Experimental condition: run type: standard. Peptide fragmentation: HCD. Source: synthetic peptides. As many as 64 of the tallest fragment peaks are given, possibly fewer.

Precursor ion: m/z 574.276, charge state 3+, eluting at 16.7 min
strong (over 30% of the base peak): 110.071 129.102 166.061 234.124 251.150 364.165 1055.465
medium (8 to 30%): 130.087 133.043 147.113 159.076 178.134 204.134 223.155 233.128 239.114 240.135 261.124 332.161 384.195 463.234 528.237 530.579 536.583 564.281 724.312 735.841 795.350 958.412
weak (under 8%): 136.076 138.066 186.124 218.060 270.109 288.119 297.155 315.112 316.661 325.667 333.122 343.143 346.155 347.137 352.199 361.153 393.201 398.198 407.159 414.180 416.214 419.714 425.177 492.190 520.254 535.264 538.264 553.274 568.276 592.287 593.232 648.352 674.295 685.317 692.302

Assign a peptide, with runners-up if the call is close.
IHTGEKPYAC[+57.0215]TVC[+57.0215]GK
Posterior probability: 99%

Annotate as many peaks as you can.
129.102 (y1-H2O); 251.150 (b2); 110.071 (immonium H); 364.165 (y3); 1055.465 (y9); 795.350 (y7); 204.134 (y2); 223.155 (a2); 724.312 (y6); 233.128 (int(PY-CO)); 239.114 (int(HT)); 564.281 (y5); 463.234 (y4); 133.043 (immonium C(cam)); 958.412 (y8); 528.237 (y9^2); 332.161 (int(PYA)); 147.113 (y1); 261.124 (int(PY)); 735.841 (y13^2); 159.076 (int(TG)); 536.583 (y14^3); 130.087 (y1-NH3); 352.199 (b3); 288.119 (int(TGE)); 592.287 (y10^2); 186.124 (y2-H2O); 425.177 (int(HTGE)); 492.190 (int(PYAC[+57.0215])); 361.153 (int(C[+57.0215]TV)); 346.155 (y3-H2O); 343.143 (int(C[+57.0215]TV-H2O)); 347.137 (y3-NH3); 136.076 (immonium Y); 538.264 (b5); 416.214 (int(TGEK)); 685.317 (y12^2); 270.109 (int(TGE-H2O)); 568.276 (parent-H2O^3); 648.352 (b6-H2O); 218.060 (int(C[+57.0215]G)); 520.254 (b5-H2O); 315.112 (int(AC[+57.0215]T-H2O)); 333.122 (int(AC[+57.0215]T))